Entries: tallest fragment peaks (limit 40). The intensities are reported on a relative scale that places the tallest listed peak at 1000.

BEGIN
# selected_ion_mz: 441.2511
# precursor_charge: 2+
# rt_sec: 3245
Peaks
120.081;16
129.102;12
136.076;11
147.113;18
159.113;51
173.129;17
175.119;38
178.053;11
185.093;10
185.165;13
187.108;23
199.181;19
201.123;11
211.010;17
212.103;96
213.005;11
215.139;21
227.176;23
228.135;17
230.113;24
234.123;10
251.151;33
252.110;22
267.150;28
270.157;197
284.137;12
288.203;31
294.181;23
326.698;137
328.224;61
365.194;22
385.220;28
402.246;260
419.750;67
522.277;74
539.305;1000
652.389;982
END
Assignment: QTLHNLR (confidence 99%)
Formula: C37H64N14O11
Explained intensity: 87%
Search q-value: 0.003
Precursor neutral mass: 880.488 Da
Termini: one end was not made by the enzyme
Fragment matches: 175.119: y(1), 212.103: b(2)-H2O, 215.139: internal-TL, 228.135: internal-NL, 230.113: b(2), 251.151: internal-LH, 252.110: internal-HN, 270.157: y(4)++, 288.203: y(2), 326.698: y(5)++, 365.194: internal-LHN, 385.220: y(3)-NH3, 402.246: y(3), 522.277: y(4)-NH3, 539.305: y(4), 652.389: y(5)

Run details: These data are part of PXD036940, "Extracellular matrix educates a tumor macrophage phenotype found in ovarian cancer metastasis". Origin (species): Homo sapiens. The sample: clinical group: ovarian cancer metastasis; extract: ECM enrichment, urea solubilization, trypsin digest. The peptides result from digestion with trypsin. The mass spectrometer used for acquisition was Q Exactive.